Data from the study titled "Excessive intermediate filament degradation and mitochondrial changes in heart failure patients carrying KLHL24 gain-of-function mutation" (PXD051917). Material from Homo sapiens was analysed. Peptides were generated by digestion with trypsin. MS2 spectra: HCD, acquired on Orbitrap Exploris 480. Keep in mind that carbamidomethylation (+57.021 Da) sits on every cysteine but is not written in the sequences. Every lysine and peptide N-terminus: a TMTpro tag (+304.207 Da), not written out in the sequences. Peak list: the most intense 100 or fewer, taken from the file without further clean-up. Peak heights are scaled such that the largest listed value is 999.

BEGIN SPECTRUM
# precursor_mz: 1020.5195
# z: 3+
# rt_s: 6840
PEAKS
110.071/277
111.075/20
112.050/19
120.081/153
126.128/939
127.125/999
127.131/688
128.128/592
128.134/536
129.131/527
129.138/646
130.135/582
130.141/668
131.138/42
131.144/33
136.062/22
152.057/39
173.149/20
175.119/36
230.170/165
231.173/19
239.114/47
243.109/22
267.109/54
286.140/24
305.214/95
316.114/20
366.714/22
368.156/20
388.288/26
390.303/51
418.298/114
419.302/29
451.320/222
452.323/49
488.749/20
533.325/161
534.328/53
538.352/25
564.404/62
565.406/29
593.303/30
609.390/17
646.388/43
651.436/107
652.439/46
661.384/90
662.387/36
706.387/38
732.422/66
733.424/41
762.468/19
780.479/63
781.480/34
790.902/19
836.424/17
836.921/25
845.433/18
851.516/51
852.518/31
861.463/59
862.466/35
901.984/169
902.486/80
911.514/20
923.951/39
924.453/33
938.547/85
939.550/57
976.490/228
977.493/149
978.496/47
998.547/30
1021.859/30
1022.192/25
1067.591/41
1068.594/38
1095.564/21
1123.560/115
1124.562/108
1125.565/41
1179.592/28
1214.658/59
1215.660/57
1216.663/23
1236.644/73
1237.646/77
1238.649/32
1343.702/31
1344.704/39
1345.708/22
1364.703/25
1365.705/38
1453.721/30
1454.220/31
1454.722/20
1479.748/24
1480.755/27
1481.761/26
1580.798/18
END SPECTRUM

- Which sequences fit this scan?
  {"IDQAEDFLQNTHEFESAESLK": "99%"}

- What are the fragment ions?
  reporter 127.125
reporter 126.128
reporter 127.131
reporter 130.141
reporter 129.138
reporter 128.128
reporter 130.135
reporter 128.134
reporter 129.131
imm. H 110.071
b6+ 976.490
y1+ 451.320
b2+ 533.325
imm. F 120.081
b6+ isotope 977.493
b7+ 1123.560
b1+ 418.298
b7+ isotope 1124.562
y3+ 651.436
intact tag 305.214
b3+ 661.384
y6+ 938.547
b8+ isotope 1237.646
b8+ 1236.644
b4+ 732.422
y4+ 780.479
y2+ 564.404
y8+ 1214.658
b5+ 861.463
y6+ isotope 939.550
y8+ isotope 1215.660
internal-HE 267.109
b2+ isotope 534.328
y5+ 851.516
a1+ 390.303
y1+ isotope 452.323
internal-TH 239.114
b6+ 2nd isotope 978.496
y3+ isotope 652.439
reporter 131.138
b4+ isotope 733.424
y7+ 1067.591
b7+ 2nd isotope 1125.565
y9+ isotope 1344.704
y7+ isotope 1068.594
b9+ isotope 1365.705
b3+ isotope 662.387
b5+ isotope 862.466
y4+ isotope 781.480
reporter 131.144
b8+ 2nd isotope 1238.649
y9+ 1343.702
y5+ isotope 852.518
b1+ isotope 419.302
y2+ isotope 565.406
y10+ 1480.755
y10+ isotope 1481.761
b9+ 1364.703
y8+ 2nd isotope 1216.663
y9+ 2nd isotope 1345.708
internal-QN 243.109
a7+ 1095.564
internal-THE 368.156
internal-AED 316.114
imm. H isotope 111.075
y4-H2O+ 762.468

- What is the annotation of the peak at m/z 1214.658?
  m/z: 1214.658 | Ion: y8+ | Description: the last 8 residues (FESAESLK), charge 1+

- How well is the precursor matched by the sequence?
  The theoretical m/z is 1020.5200, which gives an error of -0.5 ppm.

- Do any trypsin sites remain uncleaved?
  Zero missed sites.

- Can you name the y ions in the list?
  y1, y2, y3, y4, y5, y6, y7, y8, y9 and y10.